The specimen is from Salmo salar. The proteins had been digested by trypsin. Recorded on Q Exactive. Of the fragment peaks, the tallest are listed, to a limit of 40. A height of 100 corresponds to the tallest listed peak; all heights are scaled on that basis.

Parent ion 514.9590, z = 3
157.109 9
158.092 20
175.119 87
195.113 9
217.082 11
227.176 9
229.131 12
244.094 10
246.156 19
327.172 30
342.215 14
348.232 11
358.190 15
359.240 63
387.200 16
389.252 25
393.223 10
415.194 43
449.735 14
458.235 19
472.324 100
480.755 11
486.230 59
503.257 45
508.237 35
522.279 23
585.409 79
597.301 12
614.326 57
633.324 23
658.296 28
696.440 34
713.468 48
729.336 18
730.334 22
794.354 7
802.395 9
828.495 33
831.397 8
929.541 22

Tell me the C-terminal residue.
Arginine (R).

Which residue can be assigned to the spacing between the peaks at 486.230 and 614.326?
Peak-to-peak difference 128.096; matches lysine (K), residue mass 128.095.

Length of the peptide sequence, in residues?
Number of residues: 13.

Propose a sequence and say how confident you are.
REEAKTDQLILAR
Probability: 99%
Competing matches: n/a

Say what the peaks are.
y4 (472.324), y1 (175.119), y5 (585.409), y3 (359.240), b4 (486.230), b5 (614.326), y6 (713.468), b3 (415.194), y6-NH3 (696.440), y7 (828.495), y8 (929.541), y1-NH3 (158.092), a4 (458.235), y2 (246.156), a3 (387.200), b6^2 (358.190), y3-NH3 (342.215), b5-NH3 (597.301), y2-NH3 (229.131), int(TD) (217.082), int(DQ) (244.094), int(LI) (227.176), y1-H2O (157.109)

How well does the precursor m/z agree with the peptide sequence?
Using the theoretical m/z of 514.9581, one obtains an error of +1.7 ppm.

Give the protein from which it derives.
Complement C3 isoform X1 (LOC106564830, A0A1S3L7F1), residues 727 to 739.